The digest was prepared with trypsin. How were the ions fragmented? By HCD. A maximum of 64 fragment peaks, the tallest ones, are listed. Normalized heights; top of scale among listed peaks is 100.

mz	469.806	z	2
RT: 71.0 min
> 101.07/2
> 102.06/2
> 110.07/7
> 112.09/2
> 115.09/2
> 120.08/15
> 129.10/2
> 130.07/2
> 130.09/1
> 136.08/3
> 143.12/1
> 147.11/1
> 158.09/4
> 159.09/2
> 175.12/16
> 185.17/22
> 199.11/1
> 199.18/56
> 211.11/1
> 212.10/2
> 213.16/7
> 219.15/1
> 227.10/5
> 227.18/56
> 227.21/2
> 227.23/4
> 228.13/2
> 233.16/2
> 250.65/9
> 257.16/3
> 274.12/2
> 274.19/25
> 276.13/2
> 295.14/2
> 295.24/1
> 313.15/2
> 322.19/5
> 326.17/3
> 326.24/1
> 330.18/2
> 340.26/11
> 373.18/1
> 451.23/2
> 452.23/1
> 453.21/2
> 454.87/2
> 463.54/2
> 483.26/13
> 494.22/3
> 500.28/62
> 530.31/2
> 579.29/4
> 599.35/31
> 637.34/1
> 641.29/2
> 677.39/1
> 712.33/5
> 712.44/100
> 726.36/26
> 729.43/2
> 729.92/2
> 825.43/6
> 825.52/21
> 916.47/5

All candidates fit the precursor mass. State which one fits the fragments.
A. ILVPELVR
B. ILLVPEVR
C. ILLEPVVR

B

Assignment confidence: 0.99
Peaks accounted for: {"y6": 712.44, "y4": 500.28, "b2": 227.18, "a2": 199.18, "y5": 599.35, "y2": 274.19, "internal LV-CO": 185.17, "y7": 825.52, "y1": 175.12, "y4-NH3": 483.26, "b3": 340.26, "y4++": 250.65, "internal LV": 213.16, "internal PE": 227.10, "y1-NH3": 158.09, "internal VPE": 326.17, "y2-NH3": 257.16, "E immonium": 102.06, "R-NH3 immonium": 112.09, "internal PE-CO": 199.11, "internal LLV": 326.24}